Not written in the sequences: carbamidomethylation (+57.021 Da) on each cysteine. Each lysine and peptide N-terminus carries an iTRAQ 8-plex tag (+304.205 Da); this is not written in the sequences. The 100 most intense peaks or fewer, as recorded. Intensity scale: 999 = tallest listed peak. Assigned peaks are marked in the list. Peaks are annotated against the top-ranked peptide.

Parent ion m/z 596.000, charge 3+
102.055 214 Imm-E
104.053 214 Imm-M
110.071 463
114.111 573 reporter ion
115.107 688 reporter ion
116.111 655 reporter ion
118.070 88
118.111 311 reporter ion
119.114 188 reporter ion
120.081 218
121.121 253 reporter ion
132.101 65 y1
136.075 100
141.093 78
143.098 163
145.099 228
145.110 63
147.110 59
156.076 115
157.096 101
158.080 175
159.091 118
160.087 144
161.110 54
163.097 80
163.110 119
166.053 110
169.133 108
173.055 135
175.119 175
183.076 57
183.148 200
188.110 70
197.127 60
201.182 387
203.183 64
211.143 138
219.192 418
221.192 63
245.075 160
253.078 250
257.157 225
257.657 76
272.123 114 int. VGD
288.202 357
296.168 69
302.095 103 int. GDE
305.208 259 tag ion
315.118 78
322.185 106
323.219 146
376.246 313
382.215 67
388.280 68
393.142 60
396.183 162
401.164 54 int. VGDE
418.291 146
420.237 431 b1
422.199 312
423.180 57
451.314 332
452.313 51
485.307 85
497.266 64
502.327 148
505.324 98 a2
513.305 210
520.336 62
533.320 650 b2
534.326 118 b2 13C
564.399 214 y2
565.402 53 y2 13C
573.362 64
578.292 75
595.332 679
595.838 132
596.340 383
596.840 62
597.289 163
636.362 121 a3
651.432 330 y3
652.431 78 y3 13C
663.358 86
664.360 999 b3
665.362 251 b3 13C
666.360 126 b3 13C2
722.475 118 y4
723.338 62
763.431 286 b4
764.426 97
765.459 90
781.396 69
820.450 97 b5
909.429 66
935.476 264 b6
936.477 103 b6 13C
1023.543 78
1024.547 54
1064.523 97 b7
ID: DLMVGDEASKL
Assignment confidence: 99%
Share of listed intensity explained: 45%
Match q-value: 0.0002
Protein match: Actin-related protein 2 (C7M84_010623, A0A423T3P0)
Taxon: Penaeus vannamei
Precursor neutral mass: 1784.978 Da
Order not fixed by the main ion series: none

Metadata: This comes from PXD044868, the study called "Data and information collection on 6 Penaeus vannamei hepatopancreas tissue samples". This one is from Penaeus vannamei. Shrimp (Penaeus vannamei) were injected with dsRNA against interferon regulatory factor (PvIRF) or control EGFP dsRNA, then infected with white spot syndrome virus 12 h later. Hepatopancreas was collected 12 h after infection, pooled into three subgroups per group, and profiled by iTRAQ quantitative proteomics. Sample conditions: material: hepatopancreas; treatment: white spot syndrome virus infection; time: 12 h post infection. Digestion of the proteins employed trypsin. MS/MS acquired on Q Exactive HF.